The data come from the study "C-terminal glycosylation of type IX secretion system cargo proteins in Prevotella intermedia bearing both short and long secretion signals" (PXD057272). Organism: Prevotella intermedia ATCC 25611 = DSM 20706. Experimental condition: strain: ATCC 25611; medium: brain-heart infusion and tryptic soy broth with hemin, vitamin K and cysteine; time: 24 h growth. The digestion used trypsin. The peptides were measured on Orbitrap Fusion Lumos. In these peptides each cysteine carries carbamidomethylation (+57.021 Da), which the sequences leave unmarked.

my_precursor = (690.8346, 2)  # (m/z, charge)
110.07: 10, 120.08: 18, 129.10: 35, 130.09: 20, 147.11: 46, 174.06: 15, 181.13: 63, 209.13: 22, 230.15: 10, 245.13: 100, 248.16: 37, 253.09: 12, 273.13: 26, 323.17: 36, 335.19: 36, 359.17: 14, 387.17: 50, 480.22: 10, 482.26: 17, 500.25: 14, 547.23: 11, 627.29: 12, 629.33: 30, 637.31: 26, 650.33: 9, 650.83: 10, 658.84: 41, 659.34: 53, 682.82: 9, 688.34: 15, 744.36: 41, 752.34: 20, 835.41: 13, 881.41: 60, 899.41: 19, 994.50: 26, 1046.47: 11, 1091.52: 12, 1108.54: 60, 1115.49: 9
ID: [Acetyl]-MVNLHDFFSTK
Certainty: 0.90
Other possibilities: -
Modified residues: acetylation on the N-terminus
Calculated mass: 1379.6544 Da
Precursor error: +0.2 ppm
Intensity explained: 74%
Backbone bonds with an ion: 10 of 10
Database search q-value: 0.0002
Neutral mass: 1379.655 Da
Residues whose order the peaks leave open: none
Ions assigned: 147.11 -> y1+ +K | 248.16 -> y2+ +T | 335.19 -> y3+ +S | 482.26 -> y4+ +F | 629.33 -> y5+ +F | 744.36 -> y6+ +D | 881.41 -> y7+ +H | 994.50 -> y8+ +L | 1108.54 -> y9+ +N | 174.06 -> b1+ +[Acetyl]-M | 273.13 -> b2+ +V | 387.17 -> b3+ +N | 500.25 -> b4+ +L | 637.31 -> b5+ +H | 752.34 -> b6+ +D | 899.41 -> b7+ +F | 1046.47 -> b8+ +F | 129.10 -> y1-H2O+ | 130.09 -> y1-NH3+ | 230.15 -> y2-H2O+ | 1091.52 -> y9-NH3+ | 1115.49 -> b9-H2O+ | 245.13 -> a2+ | 359.17 -> a3+ | 253.09 -> internal HD | 480.22 -> internal NLHD | 547.23 -> internal HDFF | 110.07 -> imm H | 120.08 -> imm F